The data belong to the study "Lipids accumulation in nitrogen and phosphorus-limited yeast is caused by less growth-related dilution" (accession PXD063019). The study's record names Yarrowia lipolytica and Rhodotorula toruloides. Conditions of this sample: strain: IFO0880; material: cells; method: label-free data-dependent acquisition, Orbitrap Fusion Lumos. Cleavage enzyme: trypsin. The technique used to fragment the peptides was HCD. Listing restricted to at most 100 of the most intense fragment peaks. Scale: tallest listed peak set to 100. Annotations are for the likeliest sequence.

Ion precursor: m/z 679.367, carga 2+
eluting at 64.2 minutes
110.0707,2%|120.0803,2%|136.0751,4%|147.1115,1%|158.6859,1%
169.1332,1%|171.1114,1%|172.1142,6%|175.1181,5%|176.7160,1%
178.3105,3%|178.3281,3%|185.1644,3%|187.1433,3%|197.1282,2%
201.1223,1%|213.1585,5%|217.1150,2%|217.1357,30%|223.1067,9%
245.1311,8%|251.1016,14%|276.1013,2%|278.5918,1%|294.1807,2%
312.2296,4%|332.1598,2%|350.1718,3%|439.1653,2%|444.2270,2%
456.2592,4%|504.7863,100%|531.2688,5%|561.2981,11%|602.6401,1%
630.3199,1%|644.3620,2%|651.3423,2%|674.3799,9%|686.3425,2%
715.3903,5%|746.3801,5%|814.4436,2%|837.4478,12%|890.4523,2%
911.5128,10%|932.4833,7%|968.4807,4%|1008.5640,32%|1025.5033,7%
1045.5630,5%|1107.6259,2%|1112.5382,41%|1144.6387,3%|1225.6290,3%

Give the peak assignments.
[(175.1181, "y1"), (531.2688, "y5"), (715.3903, "y7"), (911.5128, "y9"), (456.2592, "y9^2+"), (1008.5640, "y10"), (504.7863, "y10^2+"), (1107.6259, "y11"), (251.1016, "b2"), (350.1718, "b3"), (332.1598, "b3-H2O"), (223.1067, "a2"), (169.1332, "int(VP-CO)"), (171.1114, "int(VA)"), (197.1282, "int(VP)"), (294.1807, "int(VPP)"), (136.0751, "immonium Y")]

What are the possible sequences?
SYVPPVAIGAPMR (0.99)

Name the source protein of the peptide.
Enoyl reductase (ER) domain-containing protein (AAT19DRAFT_12971, A0A2T0AD63, Rhodotorula toruloides), residues 148 to 160 (not unique: other genes encoding it, 2).

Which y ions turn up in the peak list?
y1, y5, y7, y9, y10 and y11.

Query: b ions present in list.
b2 and b3.

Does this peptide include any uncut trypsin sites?
The peptide contains none.